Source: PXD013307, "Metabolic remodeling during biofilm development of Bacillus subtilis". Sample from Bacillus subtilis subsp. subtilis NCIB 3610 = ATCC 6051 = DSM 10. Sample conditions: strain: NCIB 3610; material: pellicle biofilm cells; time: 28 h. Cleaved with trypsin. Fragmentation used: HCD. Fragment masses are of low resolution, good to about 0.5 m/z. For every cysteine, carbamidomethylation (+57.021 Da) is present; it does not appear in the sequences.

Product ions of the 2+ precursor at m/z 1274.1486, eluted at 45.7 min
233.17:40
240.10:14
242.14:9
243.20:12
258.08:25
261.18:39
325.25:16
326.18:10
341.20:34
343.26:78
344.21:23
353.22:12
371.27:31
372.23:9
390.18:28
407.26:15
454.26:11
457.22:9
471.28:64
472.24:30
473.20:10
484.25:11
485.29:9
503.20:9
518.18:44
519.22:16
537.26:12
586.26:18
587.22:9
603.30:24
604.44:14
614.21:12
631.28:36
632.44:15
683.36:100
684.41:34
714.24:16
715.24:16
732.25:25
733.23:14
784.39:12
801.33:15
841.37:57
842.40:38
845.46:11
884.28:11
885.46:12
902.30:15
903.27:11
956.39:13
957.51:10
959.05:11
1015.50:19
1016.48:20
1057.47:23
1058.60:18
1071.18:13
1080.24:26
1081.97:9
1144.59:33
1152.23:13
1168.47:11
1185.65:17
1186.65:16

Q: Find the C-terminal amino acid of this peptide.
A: Lysine, written K.

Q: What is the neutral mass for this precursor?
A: 2546.283 Da = 2 × (m/z − 1.00728).

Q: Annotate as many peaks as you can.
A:
233.17 → a2
261.18 → b2
325.25 → y3-H2O
343.26 → y3
390.18 → b3
454.26 → y4-NH3
471.28 → y4
518.18 → b4
519.22 → b4 isotope
586.26 → y5
603.30 → a5
614.21 → b5-NH3
631.28 → b5
632.44 → b5 isotope
683.36 → y6
684.41 → y6 isotope
714.24 → b6-H2O
732.25 → b6
733.23 → b6 isotope
784.39 → y7
801.33 → b7-H2O
841.37 → y8
842.40 → y8 isotope
956.39 → y9
957.51 → y9 isotope
959.05 → y18++
1015.50 → b9-H2O
1016.48 → b9-NH3
1057.47 → y10
1058.60 → y10 isotope
1185.65 → y11
1186.65 → y11 isotope

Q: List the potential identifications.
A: FLEQLTSTLEAEQTDGTPDKPVK (near certain, 99%)

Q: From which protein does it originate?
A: HTH-type transcriptional regulator PchR (pchR, P40762), residues 147 to 169.

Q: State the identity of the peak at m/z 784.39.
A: m/z 784.39, ion y7, the last 7 residues (TPDKPVK), charge 1+.